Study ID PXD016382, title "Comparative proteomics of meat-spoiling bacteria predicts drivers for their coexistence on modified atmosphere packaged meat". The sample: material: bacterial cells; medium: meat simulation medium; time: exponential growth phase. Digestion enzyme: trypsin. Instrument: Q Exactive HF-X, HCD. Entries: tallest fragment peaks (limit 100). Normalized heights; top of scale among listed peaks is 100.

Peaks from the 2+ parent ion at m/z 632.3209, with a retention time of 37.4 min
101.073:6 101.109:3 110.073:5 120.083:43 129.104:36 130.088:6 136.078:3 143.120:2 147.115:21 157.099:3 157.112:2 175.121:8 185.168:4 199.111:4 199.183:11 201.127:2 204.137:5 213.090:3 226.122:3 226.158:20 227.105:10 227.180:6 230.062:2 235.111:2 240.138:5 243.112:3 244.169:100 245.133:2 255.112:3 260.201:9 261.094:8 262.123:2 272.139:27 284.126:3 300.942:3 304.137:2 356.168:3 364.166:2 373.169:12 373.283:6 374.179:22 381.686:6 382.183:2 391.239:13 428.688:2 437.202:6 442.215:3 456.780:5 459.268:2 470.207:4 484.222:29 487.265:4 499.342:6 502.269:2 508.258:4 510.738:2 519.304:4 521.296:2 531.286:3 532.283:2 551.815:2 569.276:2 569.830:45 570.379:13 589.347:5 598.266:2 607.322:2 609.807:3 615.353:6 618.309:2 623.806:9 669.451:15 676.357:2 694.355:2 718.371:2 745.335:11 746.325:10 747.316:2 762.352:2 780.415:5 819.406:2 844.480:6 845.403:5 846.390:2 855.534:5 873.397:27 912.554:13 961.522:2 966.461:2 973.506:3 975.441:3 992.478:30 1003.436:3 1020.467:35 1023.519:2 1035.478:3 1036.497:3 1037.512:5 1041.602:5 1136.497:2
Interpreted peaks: y1 (147.115) | y2 (244.169) | y3 (391.239) | y4 (519.304) | y6 (780.415) | b2 (272.139) | b4 (484.222) | b6 (745.335) | b6++ (373.169) | b7 (873.397) | b7++ (437.202) | b8 (1020.467) | b8++ (510.738) | y1-H2O (129.104) | y1-NH3 (130.088) | y2-H2O (226.158) | y4-NH3 (502.269) | b2-NH3 (255.112) | b6-H2O++ (364.166) | b7-NH3++ (428.688) | b8-NH3 (1003.436) | a7 (845.403) | a8 (992.478) | prec-NH3++ (623.806) | internal-DP (213.090) | internal-NQ (243.112) | internal-FP (245.133) | internal-FN (262.123) | Q immonium (101.073) | K immonium (101.109) | F immonium (120.083)
Assignment: RDPDFNQFPK (0.95)
Modified residues: none
Monoisotopic mass: 1262.6044 Da
Matched intensity: 57%
Bond coverage: 6 of 9
Taxon: Carnobacterium maltaromaticum
Order not fixed by the main ion series: R1-D2, P3-D4, F5-N6